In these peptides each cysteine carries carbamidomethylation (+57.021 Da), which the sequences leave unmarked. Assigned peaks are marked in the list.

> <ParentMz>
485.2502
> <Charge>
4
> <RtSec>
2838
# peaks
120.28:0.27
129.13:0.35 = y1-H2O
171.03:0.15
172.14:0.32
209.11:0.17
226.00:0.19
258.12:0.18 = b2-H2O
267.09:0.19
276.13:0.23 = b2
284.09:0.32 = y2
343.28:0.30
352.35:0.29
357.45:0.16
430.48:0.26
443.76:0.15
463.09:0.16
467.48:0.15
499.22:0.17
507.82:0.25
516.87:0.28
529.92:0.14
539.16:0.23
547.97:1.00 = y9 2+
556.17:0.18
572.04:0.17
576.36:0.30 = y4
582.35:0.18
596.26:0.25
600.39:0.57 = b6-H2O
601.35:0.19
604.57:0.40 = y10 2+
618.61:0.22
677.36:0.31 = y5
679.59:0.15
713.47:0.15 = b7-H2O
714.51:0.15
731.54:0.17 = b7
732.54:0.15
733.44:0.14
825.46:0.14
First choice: FKTPSGIIGNVM(+15.99)TYEHK 99%
Modified residues: oxidation on M12
Error: +0.0 ppm
Order not shown by the fragments: F1-K2, T3-I7, G9-M12, Y14-E15, H16-K17

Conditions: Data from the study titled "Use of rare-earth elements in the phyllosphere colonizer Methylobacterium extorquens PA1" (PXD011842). Sampled organism(s): Methylorubrum extorquens PA1. Recorded for this sample: strain: PA1; material: bacterial cells; setting: in planta (Arabidopsis thaliana phyllosphere). For digestion, trypsin was used. The instrument was Orbitrap Fusion, and the fragmentation method was HCD. Low-resolution MS/MS; allow 0.5 m/z on fragment masses.